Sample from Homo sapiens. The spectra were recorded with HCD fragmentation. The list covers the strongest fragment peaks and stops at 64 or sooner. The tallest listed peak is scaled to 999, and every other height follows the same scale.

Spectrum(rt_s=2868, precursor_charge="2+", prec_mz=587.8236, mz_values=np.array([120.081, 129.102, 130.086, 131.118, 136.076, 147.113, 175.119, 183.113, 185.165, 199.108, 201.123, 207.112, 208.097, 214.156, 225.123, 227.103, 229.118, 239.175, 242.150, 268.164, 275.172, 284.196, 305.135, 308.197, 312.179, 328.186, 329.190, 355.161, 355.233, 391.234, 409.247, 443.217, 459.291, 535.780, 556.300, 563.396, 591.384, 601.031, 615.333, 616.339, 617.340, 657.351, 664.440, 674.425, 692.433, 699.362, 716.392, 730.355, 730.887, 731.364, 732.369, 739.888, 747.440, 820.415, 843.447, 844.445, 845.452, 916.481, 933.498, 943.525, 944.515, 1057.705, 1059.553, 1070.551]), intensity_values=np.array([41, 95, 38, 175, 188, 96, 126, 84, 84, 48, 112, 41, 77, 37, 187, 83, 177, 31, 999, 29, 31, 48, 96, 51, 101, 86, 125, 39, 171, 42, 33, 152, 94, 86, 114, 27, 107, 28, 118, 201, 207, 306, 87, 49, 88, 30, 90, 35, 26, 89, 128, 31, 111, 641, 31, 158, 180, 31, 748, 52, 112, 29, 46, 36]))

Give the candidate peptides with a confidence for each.
LQIYTLMHR, 99%

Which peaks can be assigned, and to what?
136.076: imm(Y); 175.119: y1; 214.156: a2; 225.123: b2-NH3; 242.150: b2; 312.179: y2; 355.233: b3; 443.217: y3; 556.300: y4; 657.351: y5; 820.415: y6; 845.452: b7-H2O; 916.481: y7-NH3; 933.498: y7

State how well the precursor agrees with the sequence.
The m/z calculates to 587.8237, so the error is -0.2 ppm.

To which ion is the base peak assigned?
mz=242.150; ion=b2; description=the first 2 residues (LQ), charge 1+